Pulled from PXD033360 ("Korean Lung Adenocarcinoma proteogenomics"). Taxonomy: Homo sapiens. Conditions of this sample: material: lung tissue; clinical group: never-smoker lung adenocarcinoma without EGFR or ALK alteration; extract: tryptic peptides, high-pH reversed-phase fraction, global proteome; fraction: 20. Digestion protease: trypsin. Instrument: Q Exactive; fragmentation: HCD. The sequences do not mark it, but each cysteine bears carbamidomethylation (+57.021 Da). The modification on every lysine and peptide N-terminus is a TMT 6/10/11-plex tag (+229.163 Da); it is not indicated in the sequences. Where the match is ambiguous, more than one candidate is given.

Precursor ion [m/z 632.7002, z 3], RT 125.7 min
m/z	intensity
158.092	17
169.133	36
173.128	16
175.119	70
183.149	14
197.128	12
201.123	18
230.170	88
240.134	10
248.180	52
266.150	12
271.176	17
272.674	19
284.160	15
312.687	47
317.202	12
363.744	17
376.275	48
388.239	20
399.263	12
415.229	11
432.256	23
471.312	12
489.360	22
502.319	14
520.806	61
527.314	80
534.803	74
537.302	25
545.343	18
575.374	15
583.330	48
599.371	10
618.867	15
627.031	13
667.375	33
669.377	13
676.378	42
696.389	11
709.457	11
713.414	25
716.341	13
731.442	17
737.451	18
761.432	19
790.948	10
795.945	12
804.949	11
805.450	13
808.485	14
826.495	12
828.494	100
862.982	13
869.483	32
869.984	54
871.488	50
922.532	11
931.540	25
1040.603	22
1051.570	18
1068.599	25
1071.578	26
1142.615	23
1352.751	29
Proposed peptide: SARPLAGGEPVSLGSLR
Confidence: firm
Modifications: only the fixed ones; Bonds covered: 12 of 16; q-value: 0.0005; Protein match: Glutathione peroxidase 1 (GPX1, P07203); Position in protein: 20-36
Interpreted peaks:
mz,ion
175.12,y1
432.26,y4
545.34,y5
731.44,y7
828.49,y8
1071.58,y11
1142.62,y12
1352.75,y14
317.20,b1
388.24,b2
272.67,b3++
1068.60,b9
534.80,b9++
583.33,b10++
676.38,b12++
761.43,b14++
804.95,b15++
158.09,y1-NH3
271.18,y2-NH3
415.23,y4-NH3
527.31,b3-NH3
312.69,b4-NH3++
737.45,b5-NH3
808.49,b6-NH3
922.53,b8-NH3
1051.57,b9-NH3
667.38,b12-H2O++
795.95,b15-H2O++
1040.60,a9
627.03,precursor-NH3+++
169.13,internal PV-CO
173.13,internal SL-CO
197.13,internal PV
201.12,internal SL
266.15,internal PVS-H2O
284.16,internal PVS
230.17,intact tag
805.45,b15++ iso1